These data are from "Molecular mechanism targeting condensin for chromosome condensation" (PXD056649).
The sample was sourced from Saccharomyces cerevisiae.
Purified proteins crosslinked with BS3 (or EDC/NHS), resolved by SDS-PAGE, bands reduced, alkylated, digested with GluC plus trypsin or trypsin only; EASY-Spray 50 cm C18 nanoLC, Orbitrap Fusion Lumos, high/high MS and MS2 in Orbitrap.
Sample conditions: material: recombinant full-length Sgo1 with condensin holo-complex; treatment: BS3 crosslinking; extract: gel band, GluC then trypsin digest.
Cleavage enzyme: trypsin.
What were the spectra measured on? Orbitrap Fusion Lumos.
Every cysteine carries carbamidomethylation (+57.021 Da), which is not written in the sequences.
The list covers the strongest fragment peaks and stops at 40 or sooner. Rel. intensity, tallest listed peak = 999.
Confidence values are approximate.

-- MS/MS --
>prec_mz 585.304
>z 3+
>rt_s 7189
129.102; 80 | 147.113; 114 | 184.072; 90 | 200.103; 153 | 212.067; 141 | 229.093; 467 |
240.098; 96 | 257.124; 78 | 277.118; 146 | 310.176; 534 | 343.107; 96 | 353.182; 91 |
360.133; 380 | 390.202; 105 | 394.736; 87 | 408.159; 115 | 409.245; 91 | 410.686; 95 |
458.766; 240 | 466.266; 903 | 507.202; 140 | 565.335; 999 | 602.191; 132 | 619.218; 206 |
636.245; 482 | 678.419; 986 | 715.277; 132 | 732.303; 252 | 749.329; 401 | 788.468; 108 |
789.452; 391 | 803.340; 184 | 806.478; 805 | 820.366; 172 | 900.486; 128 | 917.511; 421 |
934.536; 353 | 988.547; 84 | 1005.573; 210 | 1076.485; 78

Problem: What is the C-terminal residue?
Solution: Lysine [K].

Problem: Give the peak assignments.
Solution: 129.102 [y1-H2O]; 147.113 [y1]; 200.103 [int(AQ)]; 212.067 [b2-NH3]; 229.093 [b2]; 257.124 [int(QQ)]; 277.118 [int(FE)]; 310.176 [y2]; 343.107 [b3-NH3]; 360.133 [b3]; 390.202 [int(FEL)]; 408.159 [int(MFE)]; 409.245 [y3]; 466.266 [y4]; 507.202 [b4]; 565.335 [y5]; 619.218 [b5-NH3]; 636.245 [b5]; 678.419 [y6]; 732.303 [b6-NH3]; 749.329 [b6]; 789.452 [y7-NH3]; 803.340 [b7-NH3]; 806.478 [y7]; 820.366 [b7]; 917.511 [y8-NH3]; 934.536 [y8]; 988.547 [y9-NH3]; 1005.573 [y9]; 1076.485 [b9]

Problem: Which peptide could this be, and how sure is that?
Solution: NNMFELAQQLVGVYK [0.99]

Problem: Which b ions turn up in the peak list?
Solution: b2, b3, b4, b5, b6, b7 and b9.

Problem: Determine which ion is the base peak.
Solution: m/z: 565.335 | Ion: y5 | Description: the last 5 residues (VGVYK), charge 1+

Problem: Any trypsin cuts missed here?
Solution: There are none.